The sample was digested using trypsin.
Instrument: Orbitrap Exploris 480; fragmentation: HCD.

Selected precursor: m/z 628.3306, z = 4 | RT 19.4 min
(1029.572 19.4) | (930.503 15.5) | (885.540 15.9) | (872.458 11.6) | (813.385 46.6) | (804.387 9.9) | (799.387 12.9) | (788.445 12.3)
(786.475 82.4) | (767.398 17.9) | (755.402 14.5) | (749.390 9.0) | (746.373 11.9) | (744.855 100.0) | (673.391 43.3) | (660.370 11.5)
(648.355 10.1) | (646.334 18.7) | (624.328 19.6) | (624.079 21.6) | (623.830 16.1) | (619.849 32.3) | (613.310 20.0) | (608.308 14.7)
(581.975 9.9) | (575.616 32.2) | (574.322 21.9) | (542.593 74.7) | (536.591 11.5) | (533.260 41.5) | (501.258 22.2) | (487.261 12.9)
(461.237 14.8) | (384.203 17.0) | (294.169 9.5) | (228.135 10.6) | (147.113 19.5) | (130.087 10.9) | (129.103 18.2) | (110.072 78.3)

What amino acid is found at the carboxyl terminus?
It is lysine (K).

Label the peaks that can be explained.
b13++: 744.86
y7: 786.48
H immonium: 110.07
b14+++: 542.59
b14++: 813.39
y6: 673.39
b15+++: 575.62
b8++: 501.26
y5: 574.32
p-NH3++++: 624.08
b16+++: 613.31
p-NH3++++ isotope: 624.33
y1: 147.11
b17+++: 646.33
y1-H2O: 129.10
b6: 767.40
b6++: 384.20
p-H2O++++: 623.83
y8: 885.54
y4: 461.24
b10++: 608.31
y14++: 755.40
y16++: 872.46
y1-NH3: 130.09
IN internal: 228.14
y12++: 648.36
y16+++: 581.98
b14-H2O++: 804.39
b2: 294.17
b6-H2O: 749.39

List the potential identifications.
1. HRPQFTPHVDTGDHVIVINAEK	secure